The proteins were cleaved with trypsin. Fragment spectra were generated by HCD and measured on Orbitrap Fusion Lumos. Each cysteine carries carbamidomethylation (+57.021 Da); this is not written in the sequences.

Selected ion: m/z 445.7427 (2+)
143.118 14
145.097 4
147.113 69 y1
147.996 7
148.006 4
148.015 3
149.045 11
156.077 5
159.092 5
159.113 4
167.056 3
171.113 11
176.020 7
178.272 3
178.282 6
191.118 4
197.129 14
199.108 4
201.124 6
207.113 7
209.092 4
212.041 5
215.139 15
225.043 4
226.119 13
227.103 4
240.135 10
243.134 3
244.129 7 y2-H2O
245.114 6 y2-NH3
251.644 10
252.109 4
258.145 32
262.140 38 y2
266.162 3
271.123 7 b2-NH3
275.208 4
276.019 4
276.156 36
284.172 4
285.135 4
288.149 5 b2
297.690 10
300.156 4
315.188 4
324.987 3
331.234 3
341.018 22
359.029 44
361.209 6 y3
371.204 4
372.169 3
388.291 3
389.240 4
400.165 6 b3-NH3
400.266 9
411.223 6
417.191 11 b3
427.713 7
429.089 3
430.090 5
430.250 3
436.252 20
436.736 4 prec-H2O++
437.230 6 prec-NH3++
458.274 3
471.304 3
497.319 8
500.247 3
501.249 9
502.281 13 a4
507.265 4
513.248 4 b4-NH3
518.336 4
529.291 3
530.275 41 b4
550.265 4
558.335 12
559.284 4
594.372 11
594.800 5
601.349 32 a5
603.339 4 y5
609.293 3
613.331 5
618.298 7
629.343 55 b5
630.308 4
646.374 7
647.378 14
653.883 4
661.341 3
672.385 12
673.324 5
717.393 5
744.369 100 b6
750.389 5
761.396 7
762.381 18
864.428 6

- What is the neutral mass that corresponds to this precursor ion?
  Neutral mass: 889.471 Da; formula: (m/z − 1.00728) × 2.

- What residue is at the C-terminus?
  Lysine [K].

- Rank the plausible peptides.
  MREIVDK (probable, 95%)
Probable co-eluting peptide: KPESTSFSAPRK (3+), giving 400.27 (y3), 471.30 (y4), 558.34 (y5), 630.31 (b6)